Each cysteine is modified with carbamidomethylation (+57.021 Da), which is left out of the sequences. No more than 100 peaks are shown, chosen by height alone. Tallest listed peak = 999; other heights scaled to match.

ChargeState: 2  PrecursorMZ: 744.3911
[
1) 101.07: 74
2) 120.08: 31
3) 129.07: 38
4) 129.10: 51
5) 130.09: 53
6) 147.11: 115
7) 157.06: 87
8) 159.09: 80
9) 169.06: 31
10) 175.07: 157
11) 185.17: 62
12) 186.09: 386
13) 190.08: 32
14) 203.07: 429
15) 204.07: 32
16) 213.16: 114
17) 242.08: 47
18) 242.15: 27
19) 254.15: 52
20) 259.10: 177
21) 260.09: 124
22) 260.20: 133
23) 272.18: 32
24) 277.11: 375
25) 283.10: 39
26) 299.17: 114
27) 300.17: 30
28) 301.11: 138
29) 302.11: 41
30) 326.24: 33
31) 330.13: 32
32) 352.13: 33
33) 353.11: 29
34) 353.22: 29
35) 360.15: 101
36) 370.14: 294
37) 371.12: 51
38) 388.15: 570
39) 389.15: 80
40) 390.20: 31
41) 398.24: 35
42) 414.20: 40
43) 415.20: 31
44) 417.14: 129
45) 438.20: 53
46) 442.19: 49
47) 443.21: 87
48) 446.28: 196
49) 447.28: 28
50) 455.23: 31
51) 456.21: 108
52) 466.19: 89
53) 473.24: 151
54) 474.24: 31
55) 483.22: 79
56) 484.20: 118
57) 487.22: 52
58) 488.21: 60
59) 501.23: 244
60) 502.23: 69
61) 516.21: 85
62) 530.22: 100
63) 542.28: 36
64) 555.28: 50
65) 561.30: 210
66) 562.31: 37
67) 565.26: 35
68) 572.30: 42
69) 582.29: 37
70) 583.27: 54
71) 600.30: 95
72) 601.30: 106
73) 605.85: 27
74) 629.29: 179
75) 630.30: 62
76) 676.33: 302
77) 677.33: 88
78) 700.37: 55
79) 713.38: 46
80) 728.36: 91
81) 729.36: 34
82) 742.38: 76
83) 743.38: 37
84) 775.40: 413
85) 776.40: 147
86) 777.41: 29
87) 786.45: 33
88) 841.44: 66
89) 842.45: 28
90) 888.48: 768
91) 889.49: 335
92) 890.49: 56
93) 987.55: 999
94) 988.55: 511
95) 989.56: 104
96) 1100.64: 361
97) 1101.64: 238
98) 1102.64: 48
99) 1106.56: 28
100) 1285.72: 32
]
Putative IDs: {"SDGQIVLVDDWIK": 0.99}
Formula: C67H106N16O22
Explained intensity: 81%
Protein's organism: Homo sapiens
Precursor neutral mass: 1486.768 Da
Stretches of unproven order: S1-D2
Annotated peaks: 101.07 imm(Q), 129.10 y(1)-H2O, 130.09 y(1)-NH3, 147.11 y(1), 159.09 imm(W), 175.07 a(2), 185.17 int(IV-CO), 186.09 int(GQ), 203.07 b(2), 204.07 b(2) 13C, 213.16 int(IV), 242.08 b(3)-H2O, 242.15 int(QI), 260.09 b(3), 260.20 y(2), 272.18 int(WI-CO), 299.17 int(GQI), 300.17 int(WI), 301.11 int(DGQ), 302.11 int(DW), 326.24 int(IVL), 330.13 int(VDD), 360.15 a(4), 370.14 b(4)-H2O, 371.12 b(4)-NH3, 388.15 b(4), 389.15 b(4) 13C, 398.24 int(GQIV), 414.20 int(DGQI), 415.20 int(DWI), 417.14 int(DDW), 443.21 int(LVDD), 446.28 y(3), 447.28 y(3) 13C, 473.24 a(5), 474.24 a(5) 13C, 483.22 b(5)-H2O, 484.20 b(5)-NH3, 501.23 b(5), 502.23 b(5) 13C, 516.21 int(VDDW), 530.22 int(DDWI), 561.30 y(4), 562.31 y(4) 13C, 572.30 a(6), 582.29 b(6)-H2O, 583.27 b(6)-NH3, 600.30 b(6), 605.85 y(10)-H2O++, 676.33 y(5), 677.33 y(5) 13C, 713.38 b(7), 775.40 y(6), 776.40 y(6) 13C, 777.41 y(6) 13C2, 888.48 y(7), 889.49 y(7) 13C, 890.49 y(7) 13C2, 987.55 y(8), 988.55 y(8) 13C, 989.56 y(8) 13C2, 1100.64 y(9), 1101.64 y(9) 13C, 1102.64 y(9) 13C2, 1285.72 y(11)

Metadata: The sample comes from Homo sapiens. Conditions of this sample: material: bladder tissue; method: LC-MS/MS, Q Exactive HF. Precursor fragmentation: HCD.